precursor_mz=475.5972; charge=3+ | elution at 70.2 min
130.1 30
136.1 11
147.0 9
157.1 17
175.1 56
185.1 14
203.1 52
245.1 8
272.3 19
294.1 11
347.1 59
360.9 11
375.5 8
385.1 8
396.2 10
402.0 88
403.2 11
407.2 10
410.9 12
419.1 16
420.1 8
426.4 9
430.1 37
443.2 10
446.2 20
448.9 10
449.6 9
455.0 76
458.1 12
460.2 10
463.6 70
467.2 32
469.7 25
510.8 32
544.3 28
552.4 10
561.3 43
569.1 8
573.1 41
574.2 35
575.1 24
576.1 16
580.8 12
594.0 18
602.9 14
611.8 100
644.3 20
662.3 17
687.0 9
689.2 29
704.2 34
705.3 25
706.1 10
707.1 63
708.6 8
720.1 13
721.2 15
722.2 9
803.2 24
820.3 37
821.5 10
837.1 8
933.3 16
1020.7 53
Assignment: TTTTSLIYHIFK
Confidence in the match: 0.99
Modifications: none
Calculated mass: 1423.7711 Da
Precursor error: -0.9 ppm
Explained intensity: 40%
Backbone bonds with an ion: 11 of 11
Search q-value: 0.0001
Order not fixed by the main ion series: none
What each peak is:
136.1 imm. Y
147.0 y1
175.1 a2
185.1 b2-H2O
203.1 b2
294.1 y2
407.2 y3
410.9 y6^2
467.2 y7^2
469.7 p-H2O^3
510.8 y8^2
544.3 y4
561.3 y9^2
611.8 y10^2
662.3 y11^2
707.1 y5
820.3 y6
821.5 y6+i
933.3 y7
1020.7 y8

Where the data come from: Proteins were subjected to digestion with trypsin. Data were collected with HCD fragmentation on Orbitrap Fusion Lumos. Fragments were measured at unit resolution, so match them within 0.5 m/z.